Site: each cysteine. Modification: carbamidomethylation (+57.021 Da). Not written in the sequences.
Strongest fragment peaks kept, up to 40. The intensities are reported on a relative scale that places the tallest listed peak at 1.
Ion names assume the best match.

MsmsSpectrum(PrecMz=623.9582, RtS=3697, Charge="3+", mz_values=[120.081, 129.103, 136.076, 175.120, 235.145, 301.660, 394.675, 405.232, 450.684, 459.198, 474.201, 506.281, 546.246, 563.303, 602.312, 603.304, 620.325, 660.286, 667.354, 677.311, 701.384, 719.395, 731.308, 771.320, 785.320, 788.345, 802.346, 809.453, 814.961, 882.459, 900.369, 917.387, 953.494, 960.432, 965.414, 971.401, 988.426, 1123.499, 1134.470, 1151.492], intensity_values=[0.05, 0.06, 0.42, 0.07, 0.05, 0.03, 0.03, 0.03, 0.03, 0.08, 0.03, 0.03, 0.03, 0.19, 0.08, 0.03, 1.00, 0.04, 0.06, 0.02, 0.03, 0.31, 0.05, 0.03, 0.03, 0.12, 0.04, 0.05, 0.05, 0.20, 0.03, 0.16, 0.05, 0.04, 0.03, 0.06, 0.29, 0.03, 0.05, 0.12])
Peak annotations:
175.120 → y1
405.232 → y3
506.281 → y4
563.303 → y5
620.325 → y6
719.395 → y7
882.459 → y8
953.494 → y9
546.246 → b4
660.286 → b5
788.345 → b6
917.387 → b7
988.426 → b8
1151.492 → b9
602.312 → y6-H2O
603.304 → y6-NH3
301.660 → y6-H2O^2
701.384 → y7-H2O
771.320 → b6-NH3
900.369 → b7-NH3
971.401 → b8-NH3
1134.470 → b9-NH3
960.432 → a8
1123.499 → a9
474.201 → int PDFN
731.308 → int PDFNQE
120.081 → Imm-F
136.076 → Imm-Y
Best match: WPDFNQEAYVGGTMVR
Conf.: almost certain, 99%
Alternatives: -
Modifications: none
Theoretical neutral mass: 1868.8516 Da
Precursor error: +0.6 ppm
Intensity explained: 88%
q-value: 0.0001
From protein: Polypeptide N-acetylgalactosaminyltransferase 2 (GALNT2, Q10471)
Residues: 78-93
Protein's organism: Homo sapiens
Measured neutral mass: 1868.853 Da

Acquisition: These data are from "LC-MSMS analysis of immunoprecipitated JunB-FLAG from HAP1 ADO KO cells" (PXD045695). Derived from Homo sapiens. Recorded for this sample: strain: HAP1; material: cells; genotype: ADO knockout, transfected with JUNB-FLAG plasmid; health: chronic myelogenous leukemia derived cell line; treatment: non-targeting control siRNA; dose: 25 nM siRNA; medium: IMDM; extract: JUNB-FLAG immunoprecipitation (Flag-Trap), Arg-C digest. Note that the data were acquired on Orbitrap Eclipse with HCD fragmentation.